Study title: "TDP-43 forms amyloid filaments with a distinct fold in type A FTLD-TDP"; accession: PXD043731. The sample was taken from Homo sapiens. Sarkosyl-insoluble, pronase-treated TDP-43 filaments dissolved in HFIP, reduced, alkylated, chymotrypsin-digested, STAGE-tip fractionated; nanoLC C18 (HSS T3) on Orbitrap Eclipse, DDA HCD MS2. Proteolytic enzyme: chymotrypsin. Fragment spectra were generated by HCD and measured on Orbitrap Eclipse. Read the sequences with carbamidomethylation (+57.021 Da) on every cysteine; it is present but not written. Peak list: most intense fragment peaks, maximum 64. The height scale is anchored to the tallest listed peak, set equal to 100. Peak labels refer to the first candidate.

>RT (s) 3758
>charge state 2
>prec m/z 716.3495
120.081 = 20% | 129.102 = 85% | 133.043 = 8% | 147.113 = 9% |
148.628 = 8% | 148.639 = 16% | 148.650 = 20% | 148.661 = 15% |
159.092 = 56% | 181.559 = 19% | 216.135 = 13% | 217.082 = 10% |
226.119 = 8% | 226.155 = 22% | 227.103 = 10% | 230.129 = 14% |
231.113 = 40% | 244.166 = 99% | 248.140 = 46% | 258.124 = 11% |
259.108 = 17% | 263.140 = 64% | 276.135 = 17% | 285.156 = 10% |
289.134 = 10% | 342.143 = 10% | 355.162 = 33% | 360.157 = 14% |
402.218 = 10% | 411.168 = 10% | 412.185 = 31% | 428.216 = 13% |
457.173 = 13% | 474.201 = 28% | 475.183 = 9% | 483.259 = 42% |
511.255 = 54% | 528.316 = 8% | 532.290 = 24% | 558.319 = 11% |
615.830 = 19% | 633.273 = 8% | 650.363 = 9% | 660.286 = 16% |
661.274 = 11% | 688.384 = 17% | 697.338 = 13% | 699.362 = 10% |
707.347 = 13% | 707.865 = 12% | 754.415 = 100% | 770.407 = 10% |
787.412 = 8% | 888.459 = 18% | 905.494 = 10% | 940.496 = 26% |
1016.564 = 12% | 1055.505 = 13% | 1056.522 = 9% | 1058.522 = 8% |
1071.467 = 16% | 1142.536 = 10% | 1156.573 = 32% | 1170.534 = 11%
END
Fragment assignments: 147.11 y1, 244.17 y2, 528.32 y5, 754.42 y7, 940.50 y8, 1055.51 y9, 1156.57 y10, 276.14 b2, 129.10 y1-H2O, 226.16 y2-H2O, 258.12 b2-H2O, 259.11 b2-NH3, 360.16 b3-NH3, 474.20 b4-H2O, 475.18 b4-NH3, 660.29 b5-H2O, 661.27 b5-NH3, 1071.47 b9-H2O, 1170.53 b10-H2O, 248.14 a2, 707.35 p-H2O^2, 217.08 int(TD), 227.10 int(PE), 285.16 int(QGV), 355.16 int(PEQ), 412.19 int(PEQG), 511.26 int(PEQGV), 120.08 imm(F), 159.09 imm(W)
First choice: QFTDWPEQGVPK - 0.99
PTMs: none
Molecular formula: C66H94N16O20
Precursor neutral mass: 1430.684 Da
Order taken from the database: Q1-F2, P6-E7, Q8-V10